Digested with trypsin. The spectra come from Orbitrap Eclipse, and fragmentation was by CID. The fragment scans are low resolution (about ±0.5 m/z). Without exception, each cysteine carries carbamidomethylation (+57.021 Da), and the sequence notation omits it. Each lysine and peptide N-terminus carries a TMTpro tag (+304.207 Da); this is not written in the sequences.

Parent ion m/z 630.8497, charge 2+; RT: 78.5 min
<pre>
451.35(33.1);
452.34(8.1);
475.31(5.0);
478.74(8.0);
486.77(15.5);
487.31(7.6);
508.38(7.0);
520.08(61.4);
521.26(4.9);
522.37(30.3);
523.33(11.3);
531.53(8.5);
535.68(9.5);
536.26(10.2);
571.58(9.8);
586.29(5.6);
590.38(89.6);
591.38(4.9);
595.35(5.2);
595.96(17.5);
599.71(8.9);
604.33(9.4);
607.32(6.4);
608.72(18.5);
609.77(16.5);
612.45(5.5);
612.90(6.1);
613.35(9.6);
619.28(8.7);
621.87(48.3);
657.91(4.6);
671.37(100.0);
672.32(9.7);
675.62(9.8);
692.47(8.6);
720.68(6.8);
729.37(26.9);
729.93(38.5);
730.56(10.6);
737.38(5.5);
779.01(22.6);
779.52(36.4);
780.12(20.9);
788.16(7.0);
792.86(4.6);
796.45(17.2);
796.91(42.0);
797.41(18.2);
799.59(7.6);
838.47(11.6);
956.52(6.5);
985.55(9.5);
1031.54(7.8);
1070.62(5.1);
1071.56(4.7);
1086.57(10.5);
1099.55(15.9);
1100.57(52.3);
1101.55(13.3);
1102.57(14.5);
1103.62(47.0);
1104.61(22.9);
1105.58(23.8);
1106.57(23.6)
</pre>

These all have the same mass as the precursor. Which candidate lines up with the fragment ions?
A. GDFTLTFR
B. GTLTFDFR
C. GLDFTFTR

Candidate C. b and y ions that find a matching peak: 3 for A, 1 for B and 7 for C.

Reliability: high, 98%
Identified fragments:
- 475.31: b2
- 590.38: b3
- 591.38: b3 13C
- 621.87: precursor-H2O²⁺
- 671.37: y5
- 672.32: y5 13C
- 737.38: b4
- 838.47: b5
- 985.55: b6
- 1086.57: b7